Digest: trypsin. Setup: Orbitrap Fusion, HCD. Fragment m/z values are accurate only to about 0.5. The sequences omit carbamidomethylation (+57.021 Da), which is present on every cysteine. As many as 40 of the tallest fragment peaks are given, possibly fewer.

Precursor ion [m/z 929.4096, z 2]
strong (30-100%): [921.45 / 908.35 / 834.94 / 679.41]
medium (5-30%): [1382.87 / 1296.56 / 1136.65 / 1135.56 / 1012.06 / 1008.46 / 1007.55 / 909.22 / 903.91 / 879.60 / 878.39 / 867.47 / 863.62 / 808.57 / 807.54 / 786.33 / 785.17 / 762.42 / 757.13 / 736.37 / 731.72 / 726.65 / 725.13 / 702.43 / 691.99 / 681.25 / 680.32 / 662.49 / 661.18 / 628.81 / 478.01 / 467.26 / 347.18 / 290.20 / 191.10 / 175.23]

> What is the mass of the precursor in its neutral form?
1856.805 Da, where the mass equals 2 times (m/z − 1.00728).

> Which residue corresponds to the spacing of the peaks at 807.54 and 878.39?
For a gap of 70.85, the match is alanine (A), with residue mass 71.04.

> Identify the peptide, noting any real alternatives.
1. [Carbamyl]-FVGESCKEAQPDYER (0.90)

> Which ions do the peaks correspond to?
679.41 y5+ | 467.26 y3+ | 785.17 y13++ | 691.99 y11++ | 1007.55 y8+ | 680.32 y5+ 13C | 1135.56 y9+ | 807.54 y6+ | 1008.46 y8+ 13C | 191.10 b1+ | 290.20 b2+ | 175.23 y1+ | 347.18 b3+ | 878.39 y7+

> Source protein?
Uncharacterized protein (KEC54_02065, A0AAX3WIG8), residues 73 to 87; it is shared, with other genes numbering 2.

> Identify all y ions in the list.
y1, y3, y5, y6, y7, y8, y9, y11 and y13.

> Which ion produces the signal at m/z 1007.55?
Ion y8+ is the peak at m/z 1007.55: the last 8 residues (EAQPDYER), charge 1+.

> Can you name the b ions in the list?
b1, b2 and b3.